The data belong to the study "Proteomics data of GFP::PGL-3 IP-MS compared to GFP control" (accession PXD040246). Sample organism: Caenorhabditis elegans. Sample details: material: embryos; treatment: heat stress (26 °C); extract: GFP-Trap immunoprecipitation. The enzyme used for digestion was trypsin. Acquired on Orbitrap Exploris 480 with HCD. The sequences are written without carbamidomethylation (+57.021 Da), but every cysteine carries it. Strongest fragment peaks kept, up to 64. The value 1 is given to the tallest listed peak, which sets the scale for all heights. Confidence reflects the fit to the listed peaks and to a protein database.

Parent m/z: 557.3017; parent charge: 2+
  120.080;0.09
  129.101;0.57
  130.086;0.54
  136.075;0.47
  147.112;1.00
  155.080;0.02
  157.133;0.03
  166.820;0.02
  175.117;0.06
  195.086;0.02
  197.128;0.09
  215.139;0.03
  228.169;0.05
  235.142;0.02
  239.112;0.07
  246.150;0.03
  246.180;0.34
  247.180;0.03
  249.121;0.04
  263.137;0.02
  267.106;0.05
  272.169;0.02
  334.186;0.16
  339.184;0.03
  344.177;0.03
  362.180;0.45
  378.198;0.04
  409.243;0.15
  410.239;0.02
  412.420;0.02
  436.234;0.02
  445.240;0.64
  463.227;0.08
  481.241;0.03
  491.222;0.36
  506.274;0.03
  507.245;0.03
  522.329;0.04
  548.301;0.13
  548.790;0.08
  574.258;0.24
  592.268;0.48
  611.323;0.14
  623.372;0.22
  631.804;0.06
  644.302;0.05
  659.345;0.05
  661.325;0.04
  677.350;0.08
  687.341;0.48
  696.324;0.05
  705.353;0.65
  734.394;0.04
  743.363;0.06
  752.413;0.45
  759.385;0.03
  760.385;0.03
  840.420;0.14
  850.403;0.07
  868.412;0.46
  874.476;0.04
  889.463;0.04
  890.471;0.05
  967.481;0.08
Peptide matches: {"[Glu->pyro-Glu]-EIHETLYVK": "likely"}
Observed mass: 1112.589 Da
Peak assignments: 129.101 y1-H2O, 130.086 y1-NH3, 136.075 Imm-Y, 147.112 y1, 197.128 a2, 215.139 TL internal, 228.169 y2-H2O, 235.142 YV-CO internal, 239.112 HE-CO internal, 246.180 y2, 263.137 YV internal, 267.106 HE internal, 334.186 a3, 344.177 b6-H2O^2, 362.180 b3, 378.198 TLY internal, 409.243 y3, 436.234 y7-H2O^2, 445.240 y7^2, 463.227 a4, 481.241 IHET internal, 491.222 b4, 507.245 ETLY internal, 522.329 y4, 574.258 b5-H2O, 592.268 b5, 623.372 y5, 687.341 b6-H2O, 705.353 b6, 752.413 y6, 840.420 a7, 850.403 b7-H2O, 868.412 b7, 967.481 b8